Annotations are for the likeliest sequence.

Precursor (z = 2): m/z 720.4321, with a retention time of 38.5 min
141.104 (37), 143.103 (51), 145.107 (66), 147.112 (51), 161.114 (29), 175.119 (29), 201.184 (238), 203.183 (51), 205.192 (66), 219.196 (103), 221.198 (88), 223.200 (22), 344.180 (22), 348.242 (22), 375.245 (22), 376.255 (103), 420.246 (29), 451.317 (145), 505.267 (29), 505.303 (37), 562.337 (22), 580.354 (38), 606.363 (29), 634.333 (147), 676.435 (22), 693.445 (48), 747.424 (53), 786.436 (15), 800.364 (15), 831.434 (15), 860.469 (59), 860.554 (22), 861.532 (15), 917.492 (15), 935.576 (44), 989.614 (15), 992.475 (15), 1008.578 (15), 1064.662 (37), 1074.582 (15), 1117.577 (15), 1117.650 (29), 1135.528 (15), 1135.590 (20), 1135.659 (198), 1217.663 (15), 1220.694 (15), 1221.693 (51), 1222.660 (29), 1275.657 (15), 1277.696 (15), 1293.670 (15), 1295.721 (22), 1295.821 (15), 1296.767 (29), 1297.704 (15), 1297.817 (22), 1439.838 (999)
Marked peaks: y1 at 451.317, y2 at 580.354, y3 at 693.445, y5 at 935.576, b1 at 376.255, b3 at 634.333, b4 at 747.424
Proposed peptide: [iTRAQ8plex]-AEEILEK[iTRAQ8plex]
Probability correct: 0.95
Molecular formula: C50[13C]14H110N14[15N]2O20 | Calculated mass: 1438.8493 Da | Mass error: +0.3 ppm | Matched intensity: 17% | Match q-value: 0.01 | Observed mass: 1438.850 Da | Order taken from the database: none

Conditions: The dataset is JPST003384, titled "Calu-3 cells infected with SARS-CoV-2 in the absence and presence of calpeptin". Sample origin: Homo sapiens. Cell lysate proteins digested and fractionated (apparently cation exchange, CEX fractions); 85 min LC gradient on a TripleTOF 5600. Cleaved with trypsin. Instrument used: TripleTOF 5600.